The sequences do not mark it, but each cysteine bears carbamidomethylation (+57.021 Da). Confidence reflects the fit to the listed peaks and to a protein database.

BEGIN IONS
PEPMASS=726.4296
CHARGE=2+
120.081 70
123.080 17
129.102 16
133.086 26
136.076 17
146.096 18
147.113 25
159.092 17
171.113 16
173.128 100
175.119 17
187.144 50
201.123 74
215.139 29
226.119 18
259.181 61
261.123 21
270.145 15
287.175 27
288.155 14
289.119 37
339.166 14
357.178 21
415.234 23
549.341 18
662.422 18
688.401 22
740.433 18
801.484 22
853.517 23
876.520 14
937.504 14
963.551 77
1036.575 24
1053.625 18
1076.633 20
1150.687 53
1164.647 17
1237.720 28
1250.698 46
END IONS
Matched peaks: {"y1+ +K": 147.113, "y6+": 740.433, "y7+ +I": 853.517, "y9+ +SI": 1053.625, "y10+ +P": 1150.687, "y11+ +S": 1237.720, "b2+ +TL": 215.139, "y1-H2O+": 129.102, "a2+": 187.144, "Imm-F": 120.081, "Imm-Y": 136.076}
Candidate peptides:
- TLSPSIIFGYLLK (99%)
Elemental formula: C71H114N14O18 | Precursor mass error: +0.8 ppm | Bond coverage: 6 of 12 | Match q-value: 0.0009 | Observed mass: 1450.845 Da | Specificity: one end was not made by the enzyme | Residues the ladder does not order: T1-L2, S5-I6, F8-L12

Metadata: Sample origin: Nicotiana benthamiana. The sample: material: leaf nuclear fractions and isolated Cajal bodies; extract: fluorescence-activated sorted nuclei and particles, crosslink reversed; method: label-free, Orbitrap Exploris 480, top20 HCD; pooled peak list. Digestion of the proteins employed trypsin. Multiply charged fragments may be listed at their singly charged m/z, since the data were charge-deconvoluted.